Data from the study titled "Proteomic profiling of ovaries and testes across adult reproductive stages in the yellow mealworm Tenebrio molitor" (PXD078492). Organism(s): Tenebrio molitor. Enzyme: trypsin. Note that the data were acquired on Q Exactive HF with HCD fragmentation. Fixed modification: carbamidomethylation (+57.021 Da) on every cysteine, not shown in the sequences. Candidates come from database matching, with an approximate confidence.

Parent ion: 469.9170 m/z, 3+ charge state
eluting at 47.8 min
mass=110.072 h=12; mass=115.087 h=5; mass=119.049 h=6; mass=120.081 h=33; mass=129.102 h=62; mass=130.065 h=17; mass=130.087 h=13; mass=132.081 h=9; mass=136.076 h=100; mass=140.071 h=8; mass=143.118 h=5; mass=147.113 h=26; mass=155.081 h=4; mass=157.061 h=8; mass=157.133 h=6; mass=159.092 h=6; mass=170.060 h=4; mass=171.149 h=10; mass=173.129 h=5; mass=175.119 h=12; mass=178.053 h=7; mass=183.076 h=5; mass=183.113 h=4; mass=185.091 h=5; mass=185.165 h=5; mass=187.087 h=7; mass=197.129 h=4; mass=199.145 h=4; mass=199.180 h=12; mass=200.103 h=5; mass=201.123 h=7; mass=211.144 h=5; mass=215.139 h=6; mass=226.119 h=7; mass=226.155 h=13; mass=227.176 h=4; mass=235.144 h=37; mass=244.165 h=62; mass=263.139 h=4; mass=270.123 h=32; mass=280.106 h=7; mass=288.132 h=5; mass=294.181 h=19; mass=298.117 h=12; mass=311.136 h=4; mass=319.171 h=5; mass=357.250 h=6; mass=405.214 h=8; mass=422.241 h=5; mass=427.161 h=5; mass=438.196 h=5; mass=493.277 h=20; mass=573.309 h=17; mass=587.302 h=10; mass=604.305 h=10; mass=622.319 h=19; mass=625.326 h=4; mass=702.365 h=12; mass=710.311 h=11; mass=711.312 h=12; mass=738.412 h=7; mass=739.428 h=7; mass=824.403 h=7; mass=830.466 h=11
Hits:
- YVDSIKESELPK	99%
Modified residues: none; Measured neutral mass: 1406.729 Da
Peak identities: 129.10 y1-H2O | 130.09 y1-NH3 | 136.08 imm. Y | 147.11 y1 | 226.16 y2-H2O | 235.14 a2 | 244.17 y2 | 263.14 b2 | 357.25 y3 | 573.31 y10++ | 622.32 b11-H2O++ | 702.37 y6 | 830.47 y7